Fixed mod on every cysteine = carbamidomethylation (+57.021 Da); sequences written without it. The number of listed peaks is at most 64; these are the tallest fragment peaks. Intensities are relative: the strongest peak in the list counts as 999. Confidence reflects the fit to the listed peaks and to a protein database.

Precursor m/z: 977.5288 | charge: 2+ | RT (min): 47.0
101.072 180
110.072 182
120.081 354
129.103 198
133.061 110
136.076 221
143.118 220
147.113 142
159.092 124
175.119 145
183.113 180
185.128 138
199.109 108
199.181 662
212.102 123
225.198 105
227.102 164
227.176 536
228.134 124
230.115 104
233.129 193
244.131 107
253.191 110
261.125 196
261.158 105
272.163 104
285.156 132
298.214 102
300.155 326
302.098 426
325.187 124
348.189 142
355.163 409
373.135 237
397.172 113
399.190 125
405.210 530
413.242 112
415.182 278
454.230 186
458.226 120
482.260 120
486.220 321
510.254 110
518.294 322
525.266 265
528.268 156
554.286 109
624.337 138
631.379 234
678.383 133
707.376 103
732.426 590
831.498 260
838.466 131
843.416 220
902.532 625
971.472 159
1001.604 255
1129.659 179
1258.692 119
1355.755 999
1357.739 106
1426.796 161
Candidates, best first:
* LLADDAPEQVAVTLLGGGSK | almost certain
Share of listed intensity explained: 69% | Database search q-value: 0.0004
Fragment matches: 101.072 is imm(Q), 129.103 is y1-H2O, 147.113 is y1, 185.128 is int(LA), 199.109 is int(PE-CO), 199.181 is a2, 227.102 is int(PE), 227.176 is b2, 228.134 is int(QV), 272.163 is int(AVT), 285.156 is int(LGGG), 298.214 is b3, 300.155 is int(LAD), 302.098 is int(ADD), 348.189 is y4, 355.163 is int(PEQ), 373.135 is int(ADDA), 405.210 is y5, 413.242 is b4, 415.182 is int(LADD), 454.230 is int(PEQV), 510.254 is b5-H2O, 518.294 is y6, 525.266 is int(PEQVA), 528.268 is b5, 624.337 is int(PEQVAV), 631.379 is y7, 678.383 is y14 2+, 732.426 is y8, 831.498 is y9, 902.532 is y10, 1001.604 is y11, 1129.659 is y12, 1258.692 is y13, 1355.755 is y14, 1426.796 is y15

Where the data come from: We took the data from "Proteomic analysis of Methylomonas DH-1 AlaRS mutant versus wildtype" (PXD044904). Taxonomy: Methylomonas sp. Sample details: strain: DH-1; material: cells; medium: nitrate mineral salts medium with 20% methane. Protease for the digest: trypsin. How were the spectra acquired? On Q Exactive Plus, using HCD.